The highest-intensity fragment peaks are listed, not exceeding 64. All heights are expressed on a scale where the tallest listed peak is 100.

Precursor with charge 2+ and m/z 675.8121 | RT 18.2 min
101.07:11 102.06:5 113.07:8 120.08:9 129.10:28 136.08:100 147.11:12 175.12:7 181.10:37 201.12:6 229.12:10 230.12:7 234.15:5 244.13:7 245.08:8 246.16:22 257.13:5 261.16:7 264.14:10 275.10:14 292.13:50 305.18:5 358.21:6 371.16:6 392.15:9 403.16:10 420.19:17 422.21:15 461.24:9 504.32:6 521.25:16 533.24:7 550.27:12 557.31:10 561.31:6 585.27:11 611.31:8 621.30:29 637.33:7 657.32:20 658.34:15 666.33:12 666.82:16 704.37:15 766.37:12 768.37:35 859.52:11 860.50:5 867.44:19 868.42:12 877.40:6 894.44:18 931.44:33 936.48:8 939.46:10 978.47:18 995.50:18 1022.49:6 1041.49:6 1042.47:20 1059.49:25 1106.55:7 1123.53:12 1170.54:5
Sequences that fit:
1) YQQYFAQM(+15.99)QK, very high
Modified residues: oxidation on M8 | Elemental formula: C61H87N15O18S | Calculated mass: 1349.6074 Da | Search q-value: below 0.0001 | Measured neutral mass: 1349.610 Da | Order not fixed by the main ion series: Y1-Q2, M8-Q9
Assignments: 101.07 -> Q immonium, 120.08 -> F immonium, 129.10 -> y1-18, 136.08 -> Y immonium, 147.11 -> y1, 257.13 -> internal QQ, 264.14 -> a2, 275.10 -> b2-17, 292.13 -> b2, 403.16 -> b3-17, 420.19 -> b3, 422.21 -> y3, 533.24 -> y4-17, 550.27 -> y4, 621.30 -> y5, 704.37 -> y6-64, 768.37 -> y6, 867.44 -> y7-64, 931.44 -> y7, 995.50 -> y8-64, 1042.47 -> y8-17, 1059.49 -> y8

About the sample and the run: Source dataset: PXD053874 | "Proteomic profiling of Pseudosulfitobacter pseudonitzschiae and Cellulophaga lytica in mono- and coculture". The study's record names Cellulophaga lytica and Pseudosulfitobacter pseudonitzschiae. Conditions of this sample: material: cells from agar colonies; medium: RMAR agar (1.2% agar). Enzyme used for proteolysis: trypsin. Note that the data were acquired on Orbitrap Exploris 480 with HCD fragmentation.